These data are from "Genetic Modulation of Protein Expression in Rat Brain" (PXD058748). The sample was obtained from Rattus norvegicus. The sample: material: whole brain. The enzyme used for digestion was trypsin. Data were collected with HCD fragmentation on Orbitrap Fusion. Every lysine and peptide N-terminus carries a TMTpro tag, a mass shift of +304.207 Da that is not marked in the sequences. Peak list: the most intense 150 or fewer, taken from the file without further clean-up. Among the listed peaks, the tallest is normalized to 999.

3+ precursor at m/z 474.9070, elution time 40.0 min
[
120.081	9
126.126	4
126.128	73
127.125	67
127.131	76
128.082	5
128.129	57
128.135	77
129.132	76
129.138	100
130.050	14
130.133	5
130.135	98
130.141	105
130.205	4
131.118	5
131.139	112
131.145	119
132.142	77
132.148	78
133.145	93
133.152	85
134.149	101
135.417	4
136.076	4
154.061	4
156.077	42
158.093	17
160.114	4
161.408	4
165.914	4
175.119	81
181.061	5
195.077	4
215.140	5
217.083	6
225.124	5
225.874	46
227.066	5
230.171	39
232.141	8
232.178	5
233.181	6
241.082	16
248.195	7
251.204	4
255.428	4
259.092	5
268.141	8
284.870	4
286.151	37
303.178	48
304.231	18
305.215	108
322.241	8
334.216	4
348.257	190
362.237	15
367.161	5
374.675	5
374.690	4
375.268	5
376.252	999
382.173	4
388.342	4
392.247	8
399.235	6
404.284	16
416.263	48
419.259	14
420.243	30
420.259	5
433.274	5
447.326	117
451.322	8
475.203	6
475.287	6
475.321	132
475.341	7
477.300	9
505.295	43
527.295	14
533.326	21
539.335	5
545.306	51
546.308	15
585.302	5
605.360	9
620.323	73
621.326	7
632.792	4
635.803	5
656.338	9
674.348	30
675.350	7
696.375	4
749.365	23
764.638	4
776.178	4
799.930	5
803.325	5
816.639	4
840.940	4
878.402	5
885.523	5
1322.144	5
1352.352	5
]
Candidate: AEDEEELQR [confident]
Molecular formula: C52[13C]7H96N14[15N]2O24
Monoisotopic mass: 1421.6959 Da
Error: +2.3 ppm
Intensity explained: 81%
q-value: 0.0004
Measured neutral mass: 1421.699 Da
Order taken from the database: none
Peak labels:
reporter ion: 126.126
reporter ion: 126.128
reporter ion: 127.125
reporter ion: 127.131
reporter ion: 128.129
reporter ion: 128.135
reporter ion: 129.132
reporter ion: 129.138
reporter ion: 130.133
reporter ion: 130.135
reporter ion: 130.141
reporter ion: 131.139
reporter ion: 131.145
reporter ion: 132.142
reporter ion: 132.148
reporter ion: 133.145
reporter ion: 133.152
reporter ion: 134.149
y1-NH3: 158.093
y1: 175.119
internal-EE-H2O: 241.082
internal-EE: 259.092
y2-NH3: 286.151
y2: 303.178
intact tag: 305.215
a1: 348.257
b1: 376.252
y3-NH3: 399.235
y3: 416.263
a2: 477.300
b2: 505.295
y4-H2O: 527.295
y4: 545.306
y4 isotope: 546.308
b3: 620.323
b3 isotope: 621.326
y5-H2O: 656.338
y5: 674.348
y5 isotope: 675.350
b4: 749.365
b5: 878.402